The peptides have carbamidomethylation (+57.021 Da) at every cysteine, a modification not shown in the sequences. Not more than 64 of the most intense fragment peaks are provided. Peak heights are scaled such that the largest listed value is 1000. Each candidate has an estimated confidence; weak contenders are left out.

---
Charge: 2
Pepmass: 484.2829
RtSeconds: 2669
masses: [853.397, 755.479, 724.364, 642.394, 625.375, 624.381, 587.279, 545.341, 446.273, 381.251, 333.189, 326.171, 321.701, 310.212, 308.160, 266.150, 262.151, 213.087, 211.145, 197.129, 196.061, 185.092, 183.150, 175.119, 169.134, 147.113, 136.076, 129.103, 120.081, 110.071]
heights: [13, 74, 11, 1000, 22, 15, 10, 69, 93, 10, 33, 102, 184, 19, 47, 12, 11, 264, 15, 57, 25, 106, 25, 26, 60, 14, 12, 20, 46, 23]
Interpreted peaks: internal PV-CO at 169.134, y1 at 175.119, internal PL-CO at 183.150, a2 at 185.092, internal PV at 197.129, internal PL at 211.145, b2 at 213.087, y2 at 262.151, b3-H2O at 308.160, internal LPV at 310.212, y6++ at 321.701, b3 at 326.171, y3 at 333.189, internal PVIA at 381.251, y4 at 446.273, y5 at 545.341, y6-H2O at 624.381, y6 at 642.394, y7 at 755.479
Top candidate: DPLPVIASR, probability 0.99
Molecular formula: C43H74N12O13; Calculated monoisotopic mass: 966.5498 Da; Precursor error: +1.5 ppm; Explained intensity: 91%; Cleavages seen: 7 of 8; Protein match: Large ribosomal subunit protein mL37 (Mrpl37, Q921S7); Species: Mus musculus; Residues whose order the peaks leave open: D1-P2

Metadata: Origin (species): Mus musculus. Conditions of this sample: material: primary myoblasts; genotype: floxed control (Tnf flox); time: 2 days differentiation; extract: cytoplasmic protein fraction. Protein digestion was performed with trypsin. Recorded with HCD fragmentation (instrument: Orbitrap Exploris 480).